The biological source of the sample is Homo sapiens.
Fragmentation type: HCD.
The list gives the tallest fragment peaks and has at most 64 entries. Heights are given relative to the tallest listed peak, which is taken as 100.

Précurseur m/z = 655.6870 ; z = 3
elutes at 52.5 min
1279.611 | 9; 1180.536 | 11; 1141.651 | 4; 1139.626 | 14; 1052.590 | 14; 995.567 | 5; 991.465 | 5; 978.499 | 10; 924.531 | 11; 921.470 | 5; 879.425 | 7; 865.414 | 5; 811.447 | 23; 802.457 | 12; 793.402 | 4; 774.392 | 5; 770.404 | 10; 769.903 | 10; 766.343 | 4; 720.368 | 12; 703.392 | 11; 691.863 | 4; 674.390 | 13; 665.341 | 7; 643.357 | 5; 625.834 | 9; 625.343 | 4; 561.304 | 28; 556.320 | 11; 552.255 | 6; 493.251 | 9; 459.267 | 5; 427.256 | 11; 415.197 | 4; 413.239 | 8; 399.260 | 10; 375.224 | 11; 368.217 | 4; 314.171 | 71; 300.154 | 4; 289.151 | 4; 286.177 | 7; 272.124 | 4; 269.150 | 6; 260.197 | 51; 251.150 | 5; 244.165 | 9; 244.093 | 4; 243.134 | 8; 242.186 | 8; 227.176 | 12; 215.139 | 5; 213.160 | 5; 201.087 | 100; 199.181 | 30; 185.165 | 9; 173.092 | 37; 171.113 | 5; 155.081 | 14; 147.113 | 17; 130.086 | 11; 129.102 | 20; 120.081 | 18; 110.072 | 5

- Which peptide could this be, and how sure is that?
  AELIVGDQSGAIHIWDLK
Chance of being right: 99%

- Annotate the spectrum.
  {"b2": 201.087, "b3": 314.171, "y2": 260.197, "a2": 173.092, "int LI-CO": 199.181, "y4": 561.304, "y6": 811.447, "y1-H2O": 129.102, "y1": 147.113, "y9": 1052.590, "y10": 1139.626, "y5": 674.390, "int LI": 227.176, "y13++": 720.368, "y3": 375.224, "y7": 924.531, "y1-NH3": 130.086, "b4": 427.256, "a4": 399.260, "y14++ isotope": 770.404, "y14++": 769.903, "int IV-CO": 185.165, "y11-NH3++": 625.834, "int EL": 243.134, "y2-H2O": 242.186, "a3": 286.177, "int HIWD": 552.255, "imm. H": 110.072, "y8": 995.567, "int IV": 213.160, "int EL-CO": 215.139, "int IH": 251.150, "int IWD": 415.197, "y12++": 691.863, "int DQ": 244.093, "y11-H2O++": 625.343, "int VGD": 272.124}

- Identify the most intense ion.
  m/z 201.087 is b2: the first 2 residues (AE), charge 1+.